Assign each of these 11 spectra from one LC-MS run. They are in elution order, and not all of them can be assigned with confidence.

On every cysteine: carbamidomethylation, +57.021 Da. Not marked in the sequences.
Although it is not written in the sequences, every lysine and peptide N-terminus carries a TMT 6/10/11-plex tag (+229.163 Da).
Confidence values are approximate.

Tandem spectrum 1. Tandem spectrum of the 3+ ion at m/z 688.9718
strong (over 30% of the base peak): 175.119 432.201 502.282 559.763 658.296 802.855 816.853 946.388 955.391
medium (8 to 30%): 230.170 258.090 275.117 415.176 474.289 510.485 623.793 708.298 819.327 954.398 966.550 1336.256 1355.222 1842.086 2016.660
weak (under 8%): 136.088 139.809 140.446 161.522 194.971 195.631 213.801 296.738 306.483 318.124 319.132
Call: SGQCQGRDQCPEPCR via the M+1 peak (strong)
Protein match: Agrin (AGRN, O00468)
Position in protein: 386-400
Observed mass: 2063.894 Da (M+1 peak)
Labelled peaks:
175.119	y1+
230.170	whole tag
258.090	int(CP)
318.124	y2-NH3+
415.176	y3-NH3+
432.201	y3+
474.289	a3+
502.282	b3+
559.763	b8++
623.793	b9++
658.296	y5+
816.853	b12++
946.388	y7+

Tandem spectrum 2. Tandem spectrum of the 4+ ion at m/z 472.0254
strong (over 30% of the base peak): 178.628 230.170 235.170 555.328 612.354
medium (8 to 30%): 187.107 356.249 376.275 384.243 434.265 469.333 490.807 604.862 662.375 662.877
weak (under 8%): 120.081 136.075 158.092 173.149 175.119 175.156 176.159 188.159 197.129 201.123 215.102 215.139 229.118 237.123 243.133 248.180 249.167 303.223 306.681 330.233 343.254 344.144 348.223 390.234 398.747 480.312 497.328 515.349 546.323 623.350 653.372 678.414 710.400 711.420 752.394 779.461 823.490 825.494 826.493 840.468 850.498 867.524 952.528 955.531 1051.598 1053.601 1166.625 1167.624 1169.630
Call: M(+15.99)ALDVEIATYRK via the M+1 peak (strong)
Protein match: Desmin (DES, P17661)
Position in protein: 396-407
Observed mass: 1884.072 Da (M+1 peak)
Labelled peaks:
136.075	immonium Y
230.170	whole tag
344.144	int(DVE)
348.223	y3++
376.275	y1+
384.243	b2-CH4SO+
390.234	y4-NH3++
398.747	y4++
434.265	y5++
490.807	y6++
497.328	b3-CH4SO+
515.349	y2-NH3+
546.323	y7-H2O++
555.328	y7++
604.862	y8++
612.354	b4-CH4SO+
653.372	y9-H2O++
662.375	y9++
662.877	y9++ 13C
678.414	y3-NH3+
710.400	y10-NH3++
711.420	b5-CH4SO+
779.461	y4-NH3+
840.468	b6-CH4SO+
850.498	y5-NH3+
867.524	y5+

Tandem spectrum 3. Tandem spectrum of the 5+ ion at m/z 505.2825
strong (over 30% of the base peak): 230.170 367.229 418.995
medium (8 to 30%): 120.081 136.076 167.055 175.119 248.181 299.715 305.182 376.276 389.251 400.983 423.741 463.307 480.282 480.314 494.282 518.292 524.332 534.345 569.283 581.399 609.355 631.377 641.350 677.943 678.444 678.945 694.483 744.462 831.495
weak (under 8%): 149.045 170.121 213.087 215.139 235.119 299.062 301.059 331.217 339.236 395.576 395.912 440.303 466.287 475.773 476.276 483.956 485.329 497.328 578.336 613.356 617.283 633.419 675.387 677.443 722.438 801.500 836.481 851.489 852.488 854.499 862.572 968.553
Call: HLEINPDHSFIDTLRQK via the M+1 peak (very weak); else HLEINPDHSFIDTLRQ(+0.98)K (very weak)
Either deamidation, or the instrument picked a heavier isotope.
Observed mass: 2521.376 Da (M+1 peak)
Labelled peaks, taking the likeliest candidate:
120.081	immonium F
230.170	whole tag
305.182	b3++
339.236	a1+
367.229	b1+
376.276	y1+
480.314	b2+
609.355	b3+
722.438	b4+
836.481	b5+

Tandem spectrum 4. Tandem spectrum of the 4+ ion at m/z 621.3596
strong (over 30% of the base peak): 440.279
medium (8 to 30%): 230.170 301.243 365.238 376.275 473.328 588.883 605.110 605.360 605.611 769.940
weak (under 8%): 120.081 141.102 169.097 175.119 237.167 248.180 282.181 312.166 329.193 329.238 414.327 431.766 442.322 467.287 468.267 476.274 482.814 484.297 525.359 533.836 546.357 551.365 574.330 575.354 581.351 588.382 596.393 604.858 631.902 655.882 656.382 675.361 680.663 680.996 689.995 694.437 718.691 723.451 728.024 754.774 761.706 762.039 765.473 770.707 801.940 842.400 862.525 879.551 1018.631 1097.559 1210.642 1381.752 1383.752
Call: VIM(+15.99)ATNRIETLDPALIRPGR via the M+1 peak (strong)
Protein match: 26S proteasome regulatory subunit 4 (PSMC1, P62191)
Position in protein: 327-346
Observed mass: 2481.409 Da (M+1 peak)
Labelled peaks:
141.102	int(PA-CO)
169.097	int(PA)
175.119	y1+
230.170	whole tag
282.181	int(PAL)
301.243	a1+
312.166	y3-NH3+
329.193	y3+
329.238	b1+
414.327	a2+
431.766	y8-NH3++
440.279	y8++
442.322	b2+
467.287	y4-H2O+
468.267	y4-NH3+
525.359	b3-CH4SO+
551.365	int(PALIR)
574.330	y15+++
581.351	y5-NH3+
596.393	b4-CH4SO+
604.858	y11++
605.110	precursor-CH4SO++++
605.360	precursor-CH4SO++++ 13C
605.611	precursor-CH4SO++++ 13C2
694.437	y6-NH3+
765.473	y7-NH3+
801.940	b12++
862.525	y8-NH3+
879.551	y8+

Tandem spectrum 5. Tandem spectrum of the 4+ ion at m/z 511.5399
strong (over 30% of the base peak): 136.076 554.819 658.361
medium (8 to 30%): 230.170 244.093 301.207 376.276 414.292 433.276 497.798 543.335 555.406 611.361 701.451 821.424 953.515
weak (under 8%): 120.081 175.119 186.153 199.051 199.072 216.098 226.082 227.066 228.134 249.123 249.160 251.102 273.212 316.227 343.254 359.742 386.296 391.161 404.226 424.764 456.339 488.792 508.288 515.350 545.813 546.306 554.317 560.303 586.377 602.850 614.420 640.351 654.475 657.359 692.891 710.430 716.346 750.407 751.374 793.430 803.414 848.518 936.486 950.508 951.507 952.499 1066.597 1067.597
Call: AIEDYINEFSVRK via the M+1 peak (very strong)
Protein match: Complement component C9 (C9, P02748)
Position in protein: 497-509
Observed mass: 2042.130 Da (M+1 peak)
Labelled peaks:
120.081	immonium F
136.076	immonium Y
216.098	int(NE-CO)
226.082	int(NE-H2O)
228.134	int(IN)
230.170	whole tag
244.093	int(NE)
273.212	a1+
301.207	b1+
316.227	y3++
359.742	y4++
376.276	y1+
386.296	a2+
391.161	int(NEF)
414.292	b2+
424.764	y5-NH3++
433.276	y5++
488.792	y6-H2O++
497.798	y6++
515.350	y2-NH3+
543.335	b3+
545.813	y7-H2O++
546.306	y7-NH3++
554.819	y7++
602.850	y8-NH3++
611.361	y8++
614.420	y3-NH3+
640.351	b4-H2O+
658.361	b4+
692.891	y9++
701.451	y4-NH3+
750.407	y10++
793.430	a5+
803.414	b5-H2O+
821.424	b5+
848.518	y5-NH3+

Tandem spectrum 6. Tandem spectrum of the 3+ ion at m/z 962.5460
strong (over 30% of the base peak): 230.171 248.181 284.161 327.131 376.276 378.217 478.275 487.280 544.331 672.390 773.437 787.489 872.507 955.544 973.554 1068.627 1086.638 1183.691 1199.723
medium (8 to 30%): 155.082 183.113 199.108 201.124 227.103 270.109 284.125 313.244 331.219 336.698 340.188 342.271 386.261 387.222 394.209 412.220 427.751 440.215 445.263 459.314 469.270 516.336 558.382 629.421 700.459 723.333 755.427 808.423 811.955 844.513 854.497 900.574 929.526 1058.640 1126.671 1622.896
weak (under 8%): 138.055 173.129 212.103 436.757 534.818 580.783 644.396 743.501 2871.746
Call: TGGVQTVTLIPGDGIGPEISAAVM(+15.99)K (weak); else TGGVQTVTLIP(+15.99)GDGIGPEISAAVMK (weak)
Same sequence; the site is what is uncertain.
Protein match: Isocitrate dehydrogenase [NAD] subunit alpha, mitochondrial (IDH3A, P50213)
Position in protein: 28-52
Observed mass: 2884.616 Da
Labelled peaks, taking the likeliest candidate:
230.171	whole tag
270.109	int(PGD)
284.125	int(GPE)
327.131	int(PGDG)
331.219	b1+
340.188	int(PEI)
376.276	y1+
440.215	int(PGDGI)
445.263	b3+
459.314	y2-CH4SO+
516.336	a4+
544.331	b4+
558.382	y3-CH4SO+
629.421	y4-CH4SO+
644.396	a5+
672.390	b5+
700.459	y5-CH4SO+
755.427	b6-H2O+
773.437	b6+
787.489	y6-CH4SO+
844.513	a7+
854.497	b7-H2O+
872.507	b7+
900.574	y7-CH4SO+
955.544	b8-H2O+
973.554	b8+
1058.640	a9+
1068.627	b9-H2O+
1086.638	b9+
1126.671	y9-CH4SO+
1183.691	y10-CH4SO+
1199.723	b10+
1622.896	y15-CH4SO+

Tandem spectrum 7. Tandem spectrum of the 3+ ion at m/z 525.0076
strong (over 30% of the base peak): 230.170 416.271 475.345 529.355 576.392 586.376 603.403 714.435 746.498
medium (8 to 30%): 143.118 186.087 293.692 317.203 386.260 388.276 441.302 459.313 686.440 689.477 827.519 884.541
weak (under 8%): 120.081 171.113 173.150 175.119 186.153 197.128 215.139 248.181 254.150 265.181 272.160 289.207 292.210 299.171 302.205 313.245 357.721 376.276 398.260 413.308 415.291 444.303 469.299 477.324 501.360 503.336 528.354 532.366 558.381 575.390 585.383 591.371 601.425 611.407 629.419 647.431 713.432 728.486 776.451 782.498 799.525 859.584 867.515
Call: SVLGQLGITKV (very strong)
Protein match: Alpha-1-antitrypsin (SERPINA1, P01009)
Position in protein: 325-335
Observed mass: 1572.001 Da
Labelled peaks:
143.118	int(LG-CO)
171.113	int(LG)
186.087	int(GQ)
197.128	int(IT-H2O)
215.139	int(IT)
230.170	whole tag
254.150	int(GIT-H2O)
272.160	int(GIT)
289.207	a1+
299.171	int(LGQ)
317.203	b1+
388.276	a2+
398.260	b2-H2O+
416.271	b2+
441.302	int(TK-H2O)
459.313	int(TK)
475.345	y2+
501.360	a3+
529.355	b3+
558.381	y3-H2O+
576.392	y3+
586.376	b4+
629.419	int(GITK)
686.440	a5+
689.477	y4+
714.435	b5+
728.486	y5-H2O+
746.498	y5+
799.525	a6+
827.519	b6+
859.584	y6+
867.515	b7-NH3+
884.541	b7+

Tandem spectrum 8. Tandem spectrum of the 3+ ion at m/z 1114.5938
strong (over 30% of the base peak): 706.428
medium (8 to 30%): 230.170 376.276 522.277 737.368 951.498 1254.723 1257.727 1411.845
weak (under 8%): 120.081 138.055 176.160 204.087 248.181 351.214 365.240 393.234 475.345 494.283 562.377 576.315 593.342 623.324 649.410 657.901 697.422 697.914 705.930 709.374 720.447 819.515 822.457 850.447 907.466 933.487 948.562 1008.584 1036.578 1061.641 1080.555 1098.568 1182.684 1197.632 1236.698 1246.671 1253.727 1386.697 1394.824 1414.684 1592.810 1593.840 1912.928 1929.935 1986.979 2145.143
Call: YETNLTFVGCVGMLDPPRIEVASSVK via the M+1 peak (very strong)
Protein match: Sarcoplasmic/endoplasmic reticulum calcium ATPase 2 (ATP2A2, P16615)
Position in protein: 586-611
Observed mass: 3340.760 Da (M+1 peak)
Labelled peaks:
120.081	immonium F
230.170	whole tag
351.214	int(PPR)
365.240	a1+
376.276	y1+
393.234	b1+
475.345	y2+
494.283	a2+
522.277	b2+
562.377	y3+
593.342	int(PPRIE)
623.324	b3+
649.410	y4+
657.901	y10++
697.422	y11-H2O++
697.914	y11-NH3++
706.428	y11++
709.374	a4+
720.447	y5+
737.368	b4+
819.515	y6+
822.457	a5+
850.447	b5+
933.487	b6-H2O+
948.562	y7+
951.498	b6+
1061.641	y8+
1080.555	b7-H2O+
1098.568	b7+
1197.632	b8+
1386.697	a10+
1394.824	y11-NH3+
1411.845	y11+
1414.684	b10+
1929.935	b15+

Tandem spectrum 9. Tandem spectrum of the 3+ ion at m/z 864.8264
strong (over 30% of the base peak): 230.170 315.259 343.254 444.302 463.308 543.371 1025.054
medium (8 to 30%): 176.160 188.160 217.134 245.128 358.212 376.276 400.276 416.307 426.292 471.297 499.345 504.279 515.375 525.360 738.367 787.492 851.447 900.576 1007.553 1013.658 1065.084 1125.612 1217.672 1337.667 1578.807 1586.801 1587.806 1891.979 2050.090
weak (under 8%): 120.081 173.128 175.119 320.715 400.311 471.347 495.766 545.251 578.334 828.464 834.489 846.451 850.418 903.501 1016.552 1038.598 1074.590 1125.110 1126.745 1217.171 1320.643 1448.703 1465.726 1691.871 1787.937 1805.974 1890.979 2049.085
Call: LTVPFLLLQGSADRLCDSK via the M+1 peak (very strong)
Protein match: Monoglyceride lipase (MGLL, Q99685)
Position in protein: 227-245
Observed mass: 2591.457 Da (M+1 peak)
Labelled peaks:
120.081	immonium F
217.134	int(PF-CO)
230.170	whole tag
245.128	int(PF)
315.259	a1+
343.254	b1+
358.212	int(PFL)
376.276	y1+
416.307	a2+
426.292	b2-H2O+
444.302	b2+
463.308	y2+
471.297	int(PFLL)
495.766	y6-NH3++
504.279	y6++
515.375	a3+
525.360	b3-H2O+
543.371	b3+
545.251	int(DRLC)
578.334	y3+
738.367	y4+
787.492	b5+
846.451	y13++
851.447	y5+
900.576	b6+
1007.553	y6+
1013.658	b7+
1025.054	y16++
1065.084	b17++
1074.590	y17++
1125.110	y18++
1125.612	y18++ 13C
1126.745	b8+
1320.643	y10-NH3+
1337.667	y10+
1448.703	y11-NH3+
1465.726	y11+
1578.807	y12+
1787.937	y14-NH3+
2049.085	y16+
2050.090	y16+ 13C

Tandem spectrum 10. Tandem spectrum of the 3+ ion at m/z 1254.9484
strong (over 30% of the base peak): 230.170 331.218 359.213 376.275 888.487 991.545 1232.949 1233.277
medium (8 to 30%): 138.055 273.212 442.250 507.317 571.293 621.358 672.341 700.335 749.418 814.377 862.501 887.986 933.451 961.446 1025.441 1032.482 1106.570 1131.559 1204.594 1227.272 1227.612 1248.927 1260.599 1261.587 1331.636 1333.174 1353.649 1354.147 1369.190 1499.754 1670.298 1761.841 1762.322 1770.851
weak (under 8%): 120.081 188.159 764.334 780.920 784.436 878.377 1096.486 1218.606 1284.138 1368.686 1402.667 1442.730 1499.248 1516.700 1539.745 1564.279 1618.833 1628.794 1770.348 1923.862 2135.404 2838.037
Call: EM(+15.99)EENFAVEAANYQDTIGRLQDEIQNMK via the M+2 peak (strong)
Protein match: Vimentin (VIM, P08670)
Position in protein: 346-373
Observed mass: 3761.823 Da (M+2 peak)
Labelled peaks:
120.081	immonium F
230.170	whole tag
331.218	a1+
359.213	b1+
376.275	y1+
442.250	b2-CH4SO+
507.317	y2+
571.293	b3-CH4SO+
621.358	y3+
700.335	b4-CH4SO+
749.418	y4+
764.334	b4+
780.920	y11++
814.377	b5-CH4SO+
862.501	y5+
878.377	b5+
887.986	y13++
888.487	y13++ 13C
961.446	b6-CH4SO+
991.545	y6+
1025.441	b6+
1032.482	b7-CH4SO+
1096.486	b7+
1106.570	y7+
1232.949	precursor-CH4SO+++
1233.277	precursor-CH4SO+++ 13C
1260.599	b9-CH4SO+
1331.636	b10-CH4SO+
1333.174	y21++
1368.686	y22++
1369.190	y22++ 13C
1402.667	b11-CH4SO+
1499.248	y24++
1499.754	y24++ 13C

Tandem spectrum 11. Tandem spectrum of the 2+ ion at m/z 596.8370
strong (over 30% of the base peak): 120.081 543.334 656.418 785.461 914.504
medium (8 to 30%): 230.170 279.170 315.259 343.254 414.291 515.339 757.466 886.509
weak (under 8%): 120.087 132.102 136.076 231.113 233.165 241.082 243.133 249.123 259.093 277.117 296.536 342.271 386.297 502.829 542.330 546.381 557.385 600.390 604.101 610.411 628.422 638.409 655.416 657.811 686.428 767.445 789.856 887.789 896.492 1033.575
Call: LAELEEFI (very strong)
Protein match: Clathrin heavy chain 1 (CLTC, Q00610)
Position in protein: 1183-1190
Observed mass: 1191.659 Da
Labelled peaks:
120.081	immonium F
132.102	y1+
230.170	whole tag
241.082	int(EE-H2O)
243.133	int(EL)
249.123	int(EF-CO)
259.093	int(EE)
277.117	int(EF)
279.170	y2+
315.259	a1+
343.254	b1+
386.297	a2+
414.291	b2+
515.339	a3+
543.334	b3+
628.422	a4+
638.409	b4-H2O+
656.418	b4+
757.466	a5+
767.445	b5-H2O+
785.461	b5+
886.509	a6+
896.492	b6-H2O+
914.504	b6+

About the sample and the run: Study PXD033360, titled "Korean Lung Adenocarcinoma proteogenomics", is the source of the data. Organism(s): Homo sapiens. The protease used was trypsin. The measurements used Q Exactive as the mass spectrometer and HCD for fragmentation.